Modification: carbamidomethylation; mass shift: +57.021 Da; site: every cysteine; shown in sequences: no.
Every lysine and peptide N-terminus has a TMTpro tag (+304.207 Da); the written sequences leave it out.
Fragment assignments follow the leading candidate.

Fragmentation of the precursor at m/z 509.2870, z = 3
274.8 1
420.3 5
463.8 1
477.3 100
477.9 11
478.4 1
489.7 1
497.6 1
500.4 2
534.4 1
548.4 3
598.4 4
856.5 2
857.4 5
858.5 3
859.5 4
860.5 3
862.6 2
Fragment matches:
548.4 y2
Best match: QNESSQPK
Posterior probability: 0.60
Alternative assignments: other - 0.40

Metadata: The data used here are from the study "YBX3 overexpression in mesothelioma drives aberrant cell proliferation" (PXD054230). Biological source: Homo sapiens. Sample details: material: cultured cells; extract: OOPS interface (RNA-bound proteins); mixed conditions: mesothelioma patient-derived cell lines 7T, 8T, 13T and healthy primary control cells. Protein cleavage by trypsin. Mass spectrometer Orbitrap Fusion Lumos, fragmentation CID. Low-resolution MS/MS; allow 0.5 m/z on fragment masses.